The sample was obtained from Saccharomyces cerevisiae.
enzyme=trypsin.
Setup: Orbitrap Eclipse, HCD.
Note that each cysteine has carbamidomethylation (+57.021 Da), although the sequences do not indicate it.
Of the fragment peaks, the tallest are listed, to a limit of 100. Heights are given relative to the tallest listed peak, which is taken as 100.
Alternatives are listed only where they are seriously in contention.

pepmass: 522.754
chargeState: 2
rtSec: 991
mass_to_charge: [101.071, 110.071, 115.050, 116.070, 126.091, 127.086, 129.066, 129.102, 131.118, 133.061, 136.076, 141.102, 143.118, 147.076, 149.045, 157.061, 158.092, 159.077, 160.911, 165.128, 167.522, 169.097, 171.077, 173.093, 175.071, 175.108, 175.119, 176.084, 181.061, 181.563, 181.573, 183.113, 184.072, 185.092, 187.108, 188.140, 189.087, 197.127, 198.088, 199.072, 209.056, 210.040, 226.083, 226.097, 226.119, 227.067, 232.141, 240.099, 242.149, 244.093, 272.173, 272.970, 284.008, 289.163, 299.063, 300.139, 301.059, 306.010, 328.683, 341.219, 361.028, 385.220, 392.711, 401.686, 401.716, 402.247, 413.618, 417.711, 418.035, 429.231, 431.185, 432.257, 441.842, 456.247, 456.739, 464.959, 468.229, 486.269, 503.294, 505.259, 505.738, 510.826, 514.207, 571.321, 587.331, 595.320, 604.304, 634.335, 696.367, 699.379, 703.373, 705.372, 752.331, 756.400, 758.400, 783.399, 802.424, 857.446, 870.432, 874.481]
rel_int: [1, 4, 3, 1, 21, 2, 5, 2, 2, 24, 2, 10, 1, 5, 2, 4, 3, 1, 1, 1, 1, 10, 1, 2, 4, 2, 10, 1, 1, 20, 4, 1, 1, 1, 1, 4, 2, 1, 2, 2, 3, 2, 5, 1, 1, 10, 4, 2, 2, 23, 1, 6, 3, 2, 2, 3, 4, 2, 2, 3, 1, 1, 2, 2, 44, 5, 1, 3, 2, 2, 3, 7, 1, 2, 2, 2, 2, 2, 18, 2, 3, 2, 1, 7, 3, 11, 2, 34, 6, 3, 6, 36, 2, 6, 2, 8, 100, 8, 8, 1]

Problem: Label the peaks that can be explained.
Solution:
175.119 → y1 +R
432.257 → y4 +GSI
595.320 → y5 +Y
696.367 → y6 +T
783.399 → y7 +S
870.432 → y8 +S
175.071 → b2 +SS
158.092 → y1-NH3
157.061 → b2-H2O
244.093 → b3-H2O
147.076 → a2
136.076 → Y immonium

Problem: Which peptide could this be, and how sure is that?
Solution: SSSSTYGSIR [99%]

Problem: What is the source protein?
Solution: Uncharacterized membrane protein YDL180W (YDL180W, Q12301), residues 243 to 252.

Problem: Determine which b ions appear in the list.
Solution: b2.

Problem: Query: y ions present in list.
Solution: y1, y4, y5, y6, y7 and y8.